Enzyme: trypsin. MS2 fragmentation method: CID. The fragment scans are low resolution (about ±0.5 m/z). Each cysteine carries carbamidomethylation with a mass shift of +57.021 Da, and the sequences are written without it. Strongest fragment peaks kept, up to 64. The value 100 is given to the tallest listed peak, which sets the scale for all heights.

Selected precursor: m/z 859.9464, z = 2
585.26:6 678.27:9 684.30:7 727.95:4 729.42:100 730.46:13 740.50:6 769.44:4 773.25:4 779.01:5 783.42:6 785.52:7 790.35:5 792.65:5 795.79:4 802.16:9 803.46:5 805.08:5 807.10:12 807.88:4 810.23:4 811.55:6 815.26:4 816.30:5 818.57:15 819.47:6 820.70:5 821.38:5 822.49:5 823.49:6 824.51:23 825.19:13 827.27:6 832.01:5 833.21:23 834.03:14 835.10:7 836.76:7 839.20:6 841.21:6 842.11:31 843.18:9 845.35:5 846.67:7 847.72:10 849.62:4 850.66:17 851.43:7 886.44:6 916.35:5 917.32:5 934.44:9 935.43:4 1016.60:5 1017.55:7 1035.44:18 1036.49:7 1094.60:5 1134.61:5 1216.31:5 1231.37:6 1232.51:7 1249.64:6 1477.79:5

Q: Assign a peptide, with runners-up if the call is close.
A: LQDLDVTTPDVFDIK (prob. 0.99)

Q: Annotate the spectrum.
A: b5 (585.26); b6 (684.30); y7 (833.21); y7 isotope (834.03); precursor-H2O 2+ (850.66); b8 (886.44); y8-H2O (916.35); y8 (934.44); y8 isotope (935.43); y9-H2O (1017.55); y9 (1035.44); y9 isotope (1036.49); y10 (1134.61); y11-NH3 (1232.51); y11 (1249.64); y13 (1477.79)

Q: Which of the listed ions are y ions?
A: y7, y8, y9, y10, y11 and y13.

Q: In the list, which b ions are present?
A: b5, b6 and b8.

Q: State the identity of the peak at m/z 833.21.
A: mz=833.21; ion=y7; description=the last 7 residues (PDVFDIK), charge 1+